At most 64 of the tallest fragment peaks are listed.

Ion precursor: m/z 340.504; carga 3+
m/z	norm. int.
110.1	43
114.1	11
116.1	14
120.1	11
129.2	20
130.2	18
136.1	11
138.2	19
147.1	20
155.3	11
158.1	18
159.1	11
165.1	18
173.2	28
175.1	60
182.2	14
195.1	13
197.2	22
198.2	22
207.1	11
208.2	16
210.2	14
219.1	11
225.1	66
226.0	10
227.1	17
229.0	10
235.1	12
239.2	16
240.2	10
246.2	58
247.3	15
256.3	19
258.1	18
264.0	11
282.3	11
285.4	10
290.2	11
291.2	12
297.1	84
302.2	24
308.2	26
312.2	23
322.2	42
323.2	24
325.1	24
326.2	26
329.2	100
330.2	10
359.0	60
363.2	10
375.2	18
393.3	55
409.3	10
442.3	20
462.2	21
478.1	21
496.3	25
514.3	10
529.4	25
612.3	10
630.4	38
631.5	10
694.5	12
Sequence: TSHTSIM[Oxidation]AR
Confidence: very strong, 99%
Modifications: oxidation on M7
Intensity explained: 27%
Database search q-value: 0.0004
Precursor neutral mass: 1018.490 Da
Annotated peaks: imm(H) (110.1); y1 (175.1); y2 (246.2); y5^2 (297.1); b3-H2O (308.2); b3 (326.2); y3-H2O (375.2); y3 (393.3); b5 (514.3); y6 (694.5)

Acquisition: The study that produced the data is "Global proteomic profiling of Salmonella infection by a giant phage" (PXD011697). Sample origin: Salmonella phage SPN3US. Experimental condition: material: cells; medium: M9CA medium with glucose. Enzyme: trypsin. The instrument in this experiment was Orbitrap Fusion Lumos. Fragment m/z values are accurate only to about 0.5.